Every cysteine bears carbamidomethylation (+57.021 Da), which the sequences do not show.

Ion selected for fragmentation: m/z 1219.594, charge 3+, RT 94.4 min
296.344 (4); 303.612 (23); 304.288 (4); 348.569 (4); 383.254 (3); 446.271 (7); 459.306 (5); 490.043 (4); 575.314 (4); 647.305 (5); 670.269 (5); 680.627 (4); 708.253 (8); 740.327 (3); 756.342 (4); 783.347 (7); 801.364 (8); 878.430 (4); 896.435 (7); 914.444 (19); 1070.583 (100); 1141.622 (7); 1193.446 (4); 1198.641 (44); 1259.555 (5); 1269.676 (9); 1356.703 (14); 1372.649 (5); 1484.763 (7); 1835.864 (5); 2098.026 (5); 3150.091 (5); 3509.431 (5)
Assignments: y4 = 446.271, y5 = 575.314, internal-PLGYSE = 647.305, b7-H2O = 670.269, b8-H2O = 783.347, b8 = 801.364, b9-H2O = 896.435, b9 = 914.444, y10 = 1070.583, y11 = 1141.622, y12 = 1198.641, y13 = 1269.676, y14 = 1356.703, y16 = 1484.763
First choice: EGSLGDELLPLGYSEPEQQEGASAGAPSPTLELASR selected as M+1
Confidence: 90%
Molecular formula: C156H247N41O60
Calculated mass: 3654.7537 Da
Share of listed intensity explained: 70%
Taxon: Homo sapiens
Precursor neutral mass: 3655.760 Da (M+1 peak)
Residues whose order the peaks leave open: E1-L8, P10-E20, G21-A22, P27-L31, L33-R36

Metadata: This sample is of Homo sapiens origin. Conditions of this sample: strain: primary adipose-derived stem cells; medium: StemPro E8 serum- and albumin-free medium; time: 24 h preconditioning; method: nanoUPLC C18 reversed phase, Q Exactive Plus, positive mode, label-free. Protease for the digest: trypsin. For these spectra the fragmentation method was HCD.